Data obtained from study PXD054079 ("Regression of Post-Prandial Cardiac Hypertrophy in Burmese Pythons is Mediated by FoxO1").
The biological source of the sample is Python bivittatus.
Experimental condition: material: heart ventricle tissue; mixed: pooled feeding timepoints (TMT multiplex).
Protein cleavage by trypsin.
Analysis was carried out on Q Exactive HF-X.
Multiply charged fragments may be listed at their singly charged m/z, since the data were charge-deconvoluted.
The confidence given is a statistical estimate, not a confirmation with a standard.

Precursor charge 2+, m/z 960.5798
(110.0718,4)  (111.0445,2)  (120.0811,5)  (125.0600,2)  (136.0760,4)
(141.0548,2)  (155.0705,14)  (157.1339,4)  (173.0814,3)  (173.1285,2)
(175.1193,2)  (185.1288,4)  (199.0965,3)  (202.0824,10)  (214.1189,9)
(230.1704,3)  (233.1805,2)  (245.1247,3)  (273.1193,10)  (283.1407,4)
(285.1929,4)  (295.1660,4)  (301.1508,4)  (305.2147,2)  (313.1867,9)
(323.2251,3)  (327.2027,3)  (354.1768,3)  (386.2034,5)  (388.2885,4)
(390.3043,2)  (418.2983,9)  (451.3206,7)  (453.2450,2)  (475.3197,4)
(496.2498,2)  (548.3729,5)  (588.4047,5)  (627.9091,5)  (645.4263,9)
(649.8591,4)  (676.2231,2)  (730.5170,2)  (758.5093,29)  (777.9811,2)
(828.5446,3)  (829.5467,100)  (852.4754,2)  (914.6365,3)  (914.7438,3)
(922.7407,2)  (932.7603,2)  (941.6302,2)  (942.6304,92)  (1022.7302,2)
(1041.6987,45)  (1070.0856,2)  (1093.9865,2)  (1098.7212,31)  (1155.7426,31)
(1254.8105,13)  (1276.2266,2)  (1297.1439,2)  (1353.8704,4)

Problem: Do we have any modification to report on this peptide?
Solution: Yes, the following: a TMTpro tag on the N-terminus.

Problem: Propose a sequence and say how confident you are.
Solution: (+304.21)-LGLGLAIVGGVVNSALY - secure, 99%

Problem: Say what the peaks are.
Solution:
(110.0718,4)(?)  (111.0445,2)(?)  (120.0811,5)(?)  (125.0600,2)(?)  (136.0760,4)(imm Y)
(141.0548,2)(?)  (155.0705,14)(?)  (157.1339,4)(internal LA-CO)  (173.0814,3)(?)  (173.1285,2)(?)
(175.1193,2)(?)  (185.1288,4)(internal LA)  (199.0965,3)(?)  (202.0824,10)(internal NS)  (214.1189,9)(internal VN)
(230.1704,3)(?)  (233.1805,2)(?)  (245.1247,3)(?)  (273.1193,10)(internal NSA)  (283.1407,4)(internal VNS-H2O)
(285.1929,4)(?)  (295.1660,4)(y2)  (301.1508,4)(internal VNS)  (305.2147,2)(intact tag)  (313.1867,9)(internal VVN)
(323.2251,3)(?)  (327.2027,3)(internal IVGG)  (354.1768,3)(?)  (386.2034,5)(internal NSAL)  (388.2885,4)(?)
(390.3043,2)(a1)  (418.2983,9)(b1)  (451.3206,7)(?)  (453.2450,2)(?)  (475.3197,4)(b2)
(496.2498,2)(?)  (548.3729,5)(?)  (588.4047,5)(b3)  (627.9091,5)(?)  (645.4263,9)(b4)
(649.8591,4)(?)  (676.2231,2)(?)  (730.5170,2)(a5)  (758.5093,29)(b5)  (777.9811,2)(?)
(828.5446,3)(?)  (829.5467,100)(b6)  (852.4754,2)(?)  (914.6365,3)(a7)  (914.7438,3)(?)
(922.7407,2)(?)  (932.7603,2)(?)  (941.6302,2)(?)  (942.6304,92)(b7)  (1022.7302,2)(?)
(1041.6987,45)(b8)  (1070.0856,2)(?)  (1093.9865,2)(?)  (1098.7212,31)(b9)  (1155.7426,31)(b10)
(1254.8105,13)(b11)  (1276.2266,2)(?)  (1297.1439,2)(?)  (1353.8704,4)(b12)

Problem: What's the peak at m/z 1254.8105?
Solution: The ion at m/z 1254.8105 is b11, corresponding to the first 11 residues (LGLGLAIVGGV), charge 1+.

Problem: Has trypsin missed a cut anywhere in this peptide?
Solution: The peptide contains none.

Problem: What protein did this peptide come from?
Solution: Prohibitin (PHB, A0A9F2Q4K0), residues 12 to 28.